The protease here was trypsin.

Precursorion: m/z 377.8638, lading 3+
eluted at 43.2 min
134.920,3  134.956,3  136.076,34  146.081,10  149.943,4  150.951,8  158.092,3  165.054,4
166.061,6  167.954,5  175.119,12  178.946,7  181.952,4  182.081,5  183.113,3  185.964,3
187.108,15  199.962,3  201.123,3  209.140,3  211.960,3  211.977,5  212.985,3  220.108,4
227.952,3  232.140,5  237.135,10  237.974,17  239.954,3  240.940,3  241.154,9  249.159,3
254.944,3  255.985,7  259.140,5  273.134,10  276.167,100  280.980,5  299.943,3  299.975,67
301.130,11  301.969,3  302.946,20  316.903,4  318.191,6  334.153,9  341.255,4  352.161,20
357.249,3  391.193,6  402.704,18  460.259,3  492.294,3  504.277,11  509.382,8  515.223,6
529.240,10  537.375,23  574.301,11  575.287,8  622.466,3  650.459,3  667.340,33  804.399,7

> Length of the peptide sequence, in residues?
The peptide is 9 residues long.

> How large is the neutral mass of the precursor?
The neutral mass is 1130.570 Da, from (m/z − 1.00728) × 3.

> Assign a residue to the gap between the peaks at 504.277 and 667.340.
The interval measures 163.063 and matches tyrosine (Y), residue mass 163.063.

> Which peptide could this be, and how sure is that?
1) IDVHYIDTR [99%]

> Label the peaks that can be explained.
175.119: y1
276.167: y2
391.193: y3
504.277: y4
667.340: y5
804.399: y6
402.704: y6^2
158.092: y1-17
259.140: y2-17
201.123: a2
352.161: DVH internal
515.223: DVHY internal
529.240: HYID internal
136.076: immonium Y

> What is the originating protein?
Guanylate cyclase (PTSG_05045, F2U9D1, Salpingoeca rosetta), residues 666 to 674 (shared; other genes: 1).

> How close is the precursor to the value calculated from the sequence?
Referenced to the computed m/z of 377.8646, the error is -2.2 ppm.